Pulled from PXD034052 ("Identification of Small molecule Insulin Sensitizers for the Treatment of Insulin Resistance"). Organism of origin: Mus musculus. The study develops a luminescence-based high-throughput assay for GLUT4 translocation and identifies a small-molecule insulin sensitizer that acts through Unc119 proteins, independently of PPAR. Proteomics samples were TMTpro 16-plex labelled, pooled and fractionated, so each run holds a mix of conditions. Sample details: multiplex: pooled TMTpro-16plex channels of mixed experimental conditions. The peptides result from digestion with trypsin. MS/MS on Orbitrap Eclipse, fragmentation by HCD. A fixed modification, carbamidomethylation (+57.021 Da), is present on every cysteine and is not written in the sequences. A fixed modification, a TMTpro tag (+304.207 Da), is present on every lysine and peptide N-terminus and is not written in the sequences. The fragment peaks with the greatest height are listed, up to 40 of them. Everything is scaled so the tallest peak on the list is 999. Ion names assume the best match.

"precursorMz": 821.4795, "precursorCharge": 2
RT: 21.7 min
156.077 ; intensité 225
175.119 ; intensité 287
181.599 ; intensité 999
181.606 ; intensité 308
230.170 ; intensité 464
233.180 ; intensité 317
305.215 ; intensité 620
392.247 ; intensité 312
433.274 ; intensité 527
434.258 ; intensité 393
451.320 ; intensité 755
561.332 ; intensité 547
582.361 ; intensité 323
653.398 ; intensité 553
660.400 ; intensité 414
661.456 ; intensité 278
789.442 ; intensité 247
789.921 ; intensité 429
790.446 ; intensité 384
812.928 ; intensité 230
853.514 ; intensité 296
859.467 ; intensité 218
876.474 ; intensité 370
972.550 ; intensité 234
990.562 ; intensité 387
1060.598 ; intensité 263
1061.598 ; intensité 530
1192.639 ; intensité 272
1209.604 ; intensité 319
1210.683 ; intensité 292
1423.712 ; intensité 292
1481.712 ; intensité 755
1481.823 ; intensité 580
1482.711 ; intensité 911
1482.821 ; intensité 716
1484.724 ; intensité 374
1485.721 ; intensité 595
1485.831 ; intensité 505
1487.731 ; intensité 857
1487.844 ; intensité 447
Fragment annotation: y(1) +K (451.32), y(2) +M (582.36), y(3) +A (653.40), y(5) +SI (853.51), b(1) +Q (433.27), b(3) +GA (561.33), b(4) +V (660.40), b(5) +E (789.44), b(6) +S (876.47), b(8) +IA (1060.60), cleaved tag (305.22)
Sequence: QGAVESIAMK
Posterior probability: 99%
Modified residues: only the fixed ones
Chemical formula: C59[13C]14H126N14[15N]4O21S
Mass error: +1.7 ppm
Explained intensity: 28%
Cleavages seen: 8 of 9
Protein match: Structural maintenance of chromosomes protein 1A (Smc1a, Q9CU62)
Residues: 137-146
Neutral mass: 1640.944 Da
Peptide ends: one end was not made by the enzyme